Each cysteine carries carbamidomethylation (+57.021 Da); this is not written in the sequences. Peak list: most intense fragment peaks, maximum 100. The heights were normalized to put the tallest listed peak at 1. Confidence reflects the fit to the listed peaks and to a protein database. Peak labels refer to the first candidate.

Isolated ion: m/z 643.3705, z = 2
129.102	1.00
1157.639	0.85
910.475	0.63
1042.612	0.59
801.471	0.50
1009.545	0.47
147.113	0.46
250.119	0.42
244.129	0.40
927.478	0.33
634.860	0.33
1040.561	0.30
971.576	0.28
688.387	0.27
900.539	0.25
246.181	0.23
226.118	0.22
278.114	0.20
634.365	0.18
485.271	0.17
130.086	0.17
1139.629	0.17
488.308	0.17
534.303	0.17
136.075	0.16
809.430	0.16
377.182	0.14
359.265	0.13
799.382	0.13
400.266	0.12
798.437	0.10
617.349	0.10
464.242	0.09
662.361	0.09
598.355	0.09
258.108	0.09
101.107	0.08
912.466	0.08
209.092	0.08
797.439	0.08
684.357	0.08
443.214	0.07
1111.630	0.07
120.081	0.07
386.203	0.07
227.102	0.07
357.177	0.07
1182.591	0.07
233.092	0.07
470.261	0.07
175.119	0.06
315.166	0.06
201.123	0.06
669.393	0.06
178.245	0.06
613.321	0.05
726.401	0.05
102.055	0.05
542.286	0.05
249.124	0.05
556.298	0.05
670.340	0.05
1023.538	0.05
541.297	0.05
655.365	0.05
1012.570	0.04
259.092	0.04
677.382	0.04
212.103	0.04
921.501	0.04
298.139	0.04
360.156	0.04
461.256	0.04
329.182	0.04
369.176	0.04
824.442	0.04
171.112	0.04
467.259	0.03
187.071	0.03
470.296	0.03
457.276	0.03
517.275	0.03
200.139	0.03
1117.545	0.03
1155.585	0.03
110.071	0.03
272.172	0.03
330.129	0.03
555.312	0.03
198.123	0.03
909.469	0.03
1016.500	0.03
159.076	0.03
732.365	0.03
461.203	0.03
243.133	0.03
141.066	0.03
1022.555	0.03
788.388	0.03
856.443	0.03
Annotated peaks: 147.113 y1 +K; 246.181 y2 +V; 359.265 y3 +L; 488.308 y4 +E; 617.349 y5 +E; 688.387 y6 +A; 801.471 y7 +L; 900.539 y8 +V; 971.576 y9 +A; 1042.612 y10 +A; 1157.639 y11 +N(+0.98); 244.129 b2 +KN(+0.98); 315.166 b3 +A; 386.203 b4 +A; 485.271 b5 +V; 598.355 b6 +L; 669.393 b7 +A; 798.437 b8 +E; 927.478 b9 +E; 464.242 b9^2+; 1040.561 b10 +L; 1139.629 b11 +V; 129.102 y1-H2O; 130.086 y1-NH3; 470.296 y4-H2O; 226.118 b2-H2O; 227.102 b2-NH3; 298.139 b3-NH3; 369.176 b4-NH3; 467.259 b5-H2O; 909.469 b9-H2O; 1022.555 b10-H2O; 1023.538 b10-NH3; 101.107 a1; 457.276 a5; 1012.570 a10; 1111.630 a11; 634.365 p-H2O^2+; 634.860 p-NH3^2+; 159.076 int N(+0.98)A-CO; 171.112 int AV; 187.071 int N(+0.98)A; 243.133 int EL; 258.108 int N(+0.98)AA; 259.092 int EE; 330.129 int AEE; 357.177 int N(+0.98)AAV; 443.214 int LAEE; 102.055 immonium E
ID: KN(+0.98)AAVLAEELVK
Est. probability: 99%
Could also be: none
Modifications: deamidation on N2 | Elemental formula: C57H100N14O19 | Explained intensity: 65% | Backbone bonds with an ion: 11 of 11 | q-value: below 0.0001 | Protein match: Serine hydroxymethyltransferase (glyA, A0A2G8I1R4) | Protein positions: 299-310 | Observed mass: 1284.726 Da

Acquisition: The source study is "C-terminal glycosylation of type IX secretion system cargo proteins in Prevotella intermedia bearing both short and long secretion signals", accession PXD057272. Material from Prevotella intermedia ATCC 25611 = DSM 20706 was analysed. Sample details: strain: ATCC 25611; medium: brain-heart infusion and tryptic soy broth with hemin, vitamin K and cysteine; time: 24 h growth. The proteins had been digested by trypsin. Instrument used: Orbitrap Fusion Lumos. Fragmentation used: HCD.